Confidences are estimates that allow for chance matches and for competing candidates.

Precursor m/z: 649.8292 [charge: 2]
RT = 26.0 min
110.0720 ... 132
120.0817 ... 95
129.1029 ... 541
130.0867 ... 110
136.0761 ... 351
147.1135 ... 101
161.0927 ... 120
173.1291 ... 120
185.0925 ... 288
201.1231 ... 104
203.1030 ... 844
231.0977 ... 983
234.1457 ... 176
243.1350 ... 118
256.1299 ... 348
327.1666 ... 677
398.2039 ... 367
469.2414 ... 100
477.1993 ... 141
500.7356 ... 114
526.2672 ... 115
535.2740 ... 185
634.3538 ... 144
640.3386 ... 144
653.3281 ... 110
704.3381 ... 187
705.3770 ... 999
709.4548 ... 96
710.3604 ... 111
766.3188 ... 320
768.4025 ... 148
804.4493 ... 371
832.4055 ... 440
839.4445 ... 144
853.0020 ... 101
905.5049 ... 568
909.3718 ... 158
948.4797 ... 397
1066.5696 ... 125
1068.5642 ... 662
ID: TEYTVAVQ[Deamidated]TASK
Reliability: 99%
Calculated monoisotopic mass: 1297.6402 Da | Precursor error: +2.8 ppm | Source protein: Phytanoyl-CoA hydroxylase-interacting protein-like (PHYHIPL, Q96FC7) | Residues: 128-139 | Taxon: Homo sapiens
Peak assignments: [(129.1029, "y1-H2O"), (130.0867, "y1-NH3"), (136.0761, "Y immonium"), (147.1135, "y1"), (173.1291, "TV-CO internal"), (201.1231, "TV internal"), (203.1030, "a2"), (231.0977, "b2"), (234.1457, "y2"), (477.1993, "b4-H2O"), (526.2672, "y10-NH3++"), (535.2740, "y5"), (705.3770, "y7"), (804.4493, "y8"), (905.5049, "y9"), (1068.5642, "y10")]

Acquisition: Sample from Homo sapiens. Cleaved with trypsin. Fragmented using HCD.